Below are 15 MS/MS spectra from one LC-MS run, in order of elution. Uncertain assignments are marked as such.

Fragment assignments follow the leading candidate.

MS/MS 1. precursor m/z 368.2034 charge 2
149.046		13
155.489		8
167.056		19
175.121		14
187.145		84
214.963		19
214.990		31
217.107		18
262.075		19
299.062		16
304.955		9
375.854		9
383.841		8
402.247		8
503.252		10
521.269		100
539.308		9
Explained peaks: 175.12 [y1 +R], 521.27 [y5], 503.25 [y5-H2O], 187.15 [a2]
Candidate sequences:
1. TLGTTSR, 0.80

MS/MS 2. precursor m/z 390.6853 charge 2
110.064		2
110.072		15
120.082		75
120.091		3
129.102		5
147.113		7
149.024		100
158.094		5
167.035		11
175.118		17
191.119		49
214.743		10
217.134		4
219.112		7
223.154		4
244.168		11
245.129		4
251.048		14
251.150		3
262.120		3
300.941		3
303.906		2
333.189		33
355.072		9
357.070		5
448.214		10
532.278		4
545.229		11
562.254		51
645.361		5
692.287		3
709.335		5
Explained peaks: 175.12 [y1 +R], 333.19 [y3 +GT], 448.21 [y4 +D], 562.25 [y5 +N], 709.34 [y6 +F], 219.11 [b2 +AF], 158.09 [y1-NH3], 545.23 [y5-NH3], 692.29 [y6-NH3], 191.12 [a2], 262.12 [int(FN)], 120.08 [Imm-F]
Candidate sequences:
1. AFNDGTR, 0.99

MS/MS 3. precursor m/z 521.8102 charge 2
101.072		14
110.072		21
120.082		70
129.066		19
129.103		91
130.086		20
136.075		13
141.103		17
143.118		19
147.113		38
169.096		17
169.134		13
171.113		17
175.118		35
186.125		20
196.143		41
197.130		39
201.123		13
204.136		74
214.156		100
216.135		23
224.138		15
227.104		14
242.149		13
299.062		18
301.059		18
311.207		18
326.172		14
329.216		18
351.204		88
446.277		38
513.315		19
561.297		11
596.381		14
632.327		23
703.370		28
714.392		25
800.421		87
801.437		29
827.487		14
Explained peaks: 147.11 [y1 +K], 714.39 [y6], 827.49 [y7 +L], 216.14 [b2 +SK], 329.22 [b3 +L], 129.10 [y1-H2O], 130.09 [y1-NH3], 311.21 [b3-H2O]
Candidate sequences:
1. SKLPEVLEK, 0.90

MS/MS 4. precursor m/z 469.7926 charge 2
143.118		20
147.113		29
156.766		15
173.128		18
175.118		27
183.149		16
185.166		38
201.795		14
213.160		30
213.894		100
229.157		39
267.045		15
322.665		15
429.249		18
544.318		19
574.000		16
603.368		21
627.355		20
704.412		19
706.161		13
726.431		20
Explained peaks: 175.12 [y1 +R], 627.36 [y6], 726.43 [y7 +V], 213.16 [b2 +VL], 185.17 [a2]
Candidate sequences:
1. VLVVAQGPR, 0.90

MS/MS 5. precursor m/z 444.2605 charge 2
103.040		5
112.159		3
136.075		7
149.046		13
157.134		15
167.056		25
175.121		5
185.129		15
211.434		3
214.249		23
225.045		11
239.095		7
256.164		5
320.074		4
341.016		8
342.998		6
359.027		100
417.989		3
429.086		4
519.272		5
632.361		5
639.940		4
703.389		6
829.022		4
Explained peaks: 175.12 [y1 +R], 519.27 [y4 +MVN], 632.36 [y5 +L], 703.39 [y6 +A], 185.13 [b2 +AL], 256.16 [b3 +A], 157.13 [a2]
Candidate sequences:
1. ALALMVNR, 0.99

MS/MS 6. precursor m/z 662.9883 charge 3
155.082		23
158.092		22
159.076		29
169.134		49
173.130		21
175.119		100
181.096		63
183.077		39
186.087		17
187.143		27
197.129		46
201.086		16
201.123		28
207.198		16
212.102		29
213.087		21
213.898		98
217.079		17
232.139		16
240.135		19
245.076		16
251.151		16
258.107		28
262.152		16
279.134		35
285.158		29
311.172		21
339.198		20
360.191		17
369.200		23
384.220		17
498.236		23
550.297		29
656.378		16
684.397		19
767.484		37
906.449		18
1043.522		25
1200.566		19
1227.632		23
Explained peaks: 175.12 [y1 +R], 232.14 [y2 +G], 369.20 [y3 +H], 498.24 [y4 +E], 1200.57 [y12], 201.09 [b2 +EA], 258.11 [b3 +G], 158.09 [y1-NH3], 183.08 [b2-H2O], 360.19 [int(PVY)]
Candidate sequences:
1. EAGVPVYAGTDAGSTIEHGR, 0.90

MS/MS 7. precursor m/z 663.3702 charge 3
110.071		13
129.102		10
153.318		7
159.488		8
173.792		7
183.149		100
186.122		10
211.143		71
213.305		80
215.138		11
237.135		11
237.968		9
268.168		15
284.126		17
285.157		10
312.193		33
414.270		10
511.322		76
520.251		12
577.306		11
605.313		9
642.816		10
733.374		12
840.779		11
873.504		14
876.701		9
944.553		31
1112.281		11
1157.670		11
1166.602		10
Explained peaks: 414.27 [y4], 511.32 [y5 +P], 873.50 [y8 +FSK], 944.55 [y9 +A], 1157.67 [y11 +NV], 211.14 [b2 +PL], 312.19 [b3 +T], 129.10 [y1-H2O], 186.12 [y2-H2O], 577.31 [b6-H2O], 183.15 [a2], 215.14 [int(LT)], 237.14 [int(VH)], 285.16 [int(NVA)], 520.25 [int(PADVH)], 110.07 [Imm-H]
Candidate sequences:
1. PLTPADVHNVAFSKPPIGK, 0.90

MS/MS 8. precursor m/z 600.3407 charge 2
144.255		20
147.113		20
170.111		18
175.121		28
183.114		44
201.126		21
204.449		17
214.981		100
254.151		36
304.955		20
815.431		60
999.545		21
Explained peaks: 175.12 [y1 +R], 815.43 [y8], 999.55 [y10 +AL], 201.13 [b2 +VT], 183.11 [b2-H2O], 254.15 [b3-H2O]
Candidate sequences:
1. VTALGGINEIGR, 0.90

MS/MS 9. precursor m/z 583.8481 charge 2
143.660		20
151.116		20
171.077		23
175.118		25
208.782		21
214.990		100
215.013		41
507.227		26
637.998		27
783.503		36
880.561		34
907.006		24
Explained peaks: 175.12 [y1 +R], 783.50 [y7], 880.56 [y8 +P]
Candidate sequences:
1. ATNPPLLLATR, 0.90

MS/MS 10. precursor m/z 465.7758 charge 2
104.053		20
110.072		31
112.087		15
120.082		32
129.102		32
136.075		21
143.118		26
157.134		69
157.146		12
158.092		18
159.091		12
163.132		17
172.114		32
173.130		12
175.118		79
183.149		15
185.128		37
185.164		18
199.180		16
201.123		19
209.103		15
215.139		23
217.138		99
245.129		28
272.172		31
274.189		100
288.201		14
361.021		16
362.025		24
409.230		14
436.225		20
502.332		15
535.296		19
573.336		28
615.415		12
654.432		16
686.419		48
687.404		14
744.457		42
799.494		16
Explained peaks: 175.12 [y1 +R], 274.19 [y2 +V], 573.34 [y5 +AID], 686.42 [y6 +L], 799.49 [y7 +L], 245.13 [b2 +ML], 158.09 [y1-NH3], 217.14 [a2], 104.05 [Imm-M], 112.09 [Imm-R-NH3]
Candidate sequences:
1. MLLAIDVR, 0.99

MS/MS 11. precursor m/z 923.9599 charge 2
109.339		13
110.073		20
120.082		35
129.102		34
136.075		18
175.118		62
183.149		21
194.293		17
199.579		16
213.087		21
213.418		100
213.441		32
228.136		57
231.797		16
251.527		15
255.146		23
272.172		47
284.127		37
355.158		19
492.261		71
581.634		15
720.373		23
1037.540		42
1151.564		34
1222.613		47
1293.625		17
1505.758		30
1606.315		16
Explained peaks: 175.12 [y1 +R], 272.17 [y2 +P], 492.26 [y4 +GY], 720.37 [y6 +LD], 1037.54 [y9 +GFI], 1151.56 [y10 +N], 1222.61 [y11 +A], 1505.76 [y14 +PDA], 228.14 [b2 +LN], 255.15 [y2-NH3], 213.09 [int(PD)], 284.13 [int(PDA)], 120.08 [Imm-F], 136.08 [Imm-Y]
Candidate sequences:
1. LNNPDAANGFILDGYPR, 0.99

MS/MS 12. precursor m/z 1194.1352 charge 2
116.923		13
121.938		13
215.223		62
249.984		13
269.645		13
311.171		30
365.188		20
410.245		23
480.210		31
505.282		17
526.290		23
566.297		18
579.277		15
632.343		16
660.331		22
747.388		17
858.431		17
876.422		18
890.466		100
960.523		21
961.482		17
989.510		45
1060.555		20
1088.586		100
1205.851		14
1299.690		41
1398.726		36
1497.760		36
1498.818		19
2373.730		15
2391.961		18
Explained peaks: 365.19 [y3 +MSK], 480.21 [y4 +D], 579.28 [y5 +V], 890.47 [y8 +PTL], 1060.56 [y10 +AV], 1299.69 [y13 +PAA], 747.39 [b8], 876.42 [b9 +E], 989.51 [b10 +I], 1088.59 [b11 +V], 1398.73 [b15], 505.28 [b6-H2O], 311.17 [int(PAAA)], 526.29 [int(PTLVD)]
Candidate sequences:
1. AGPPTVHSEIVPAAAVPTLVDMSK, 0.90

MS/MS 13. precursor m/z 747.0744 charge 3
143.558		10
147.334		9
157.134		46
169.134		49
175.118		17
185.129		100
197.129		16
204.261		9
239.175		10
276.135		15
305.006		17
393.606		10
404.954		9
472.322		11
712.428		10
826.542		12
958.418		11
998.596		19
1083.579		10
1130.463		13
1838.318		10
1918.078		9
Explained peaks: 175.12 [y1 +R], 472.32 [y4 +ALI], 826.54 [y8], 998.60 [y10 +GD], 185.13 [b2 +LA], 157.13 [a2], 169.13 [int(VP-CO)], 197.13 [int(VP)]
Candidate sequences:
1. LAVPVDYDRPDGDVAALALIR, 0.90

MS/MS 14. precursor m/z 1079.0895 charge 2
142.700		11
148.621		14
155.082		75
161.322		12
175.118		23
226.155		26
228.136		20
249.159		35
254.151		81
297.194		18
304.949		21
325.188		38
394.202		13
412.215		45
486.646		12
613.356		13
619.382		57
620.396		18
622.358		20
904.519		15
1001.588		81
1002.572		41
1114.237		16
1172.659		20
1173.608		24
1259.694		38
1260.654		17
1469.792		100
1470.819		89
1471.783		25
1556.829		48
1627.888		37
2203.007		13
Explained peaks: 175.12 [y1 +R], 619.38 [y5], 904.52 [y8 +GID], 1001.59 [y9 +P], 1172.66 [y11 +GN], 1259.69 [y12 +S], 1469.79 [y14 +PL], 1556.83 [y15 +S], 1627.89 [y16 +A], 249.16 [a2], 155.08 [int(PG)], 254.15 [int(PGV)], 325.19 [int(PGVA)], 412.22 [int(PGVAS)]
Candidate sequences:
1. LYPGVASPLSGNPGIDFVVVR, 0.90

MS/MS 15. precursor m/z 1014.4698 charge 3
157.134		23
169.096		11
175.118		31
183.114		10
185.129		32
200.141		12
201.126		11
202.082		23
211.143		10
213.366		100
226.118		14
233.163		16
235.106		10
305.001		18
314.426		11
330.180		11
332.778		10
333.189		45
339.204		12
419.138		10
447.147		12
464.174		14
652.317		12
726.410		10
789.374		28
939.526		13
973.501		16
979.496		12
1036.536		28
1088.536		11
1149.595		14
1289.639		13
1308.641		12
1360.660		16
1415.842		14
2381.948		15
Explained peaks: 175.12 [y1 +R], 333.19 [y3 +GT], 789.37 [y8], 973.50 [y10 +AL], 1088.54 [y11 +D], 185.13 [b2 +IA], 157.13 [a2], 464.17 [int(SNFD)]
Candidate sequences:
1. IASNFDVFDFELAAEHM[+15.9949]DALGGLNDGTR, 0.60

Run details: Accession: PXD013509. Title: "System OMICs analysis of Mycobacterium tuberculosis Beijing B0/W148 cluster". The sample was taken from Mycobacterium tuberculosis. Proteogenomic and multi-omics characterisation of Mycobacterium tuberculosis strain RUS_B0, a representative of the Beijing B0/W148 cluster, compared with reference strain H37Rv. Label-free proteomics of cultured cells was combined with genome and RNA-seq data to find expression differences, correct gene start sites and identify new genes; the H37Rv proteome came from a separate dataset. Cells grown statically in Middlebrook 7H9 with OADC, bead-beating lysis, SDS/DTT, 1D SDS-PAGE, in-gel trypsin digestion (fractionated or total load), C18 cleanup; nano-LC C18 with Q Exactive HF, data-dependent top-25 HCD. Sample details: material: cells; medium: Middlebrook 7H9 with OADC; extract: whole-cell lysate, in-gel trypsin digest. Cleavage enzyme: trypsin.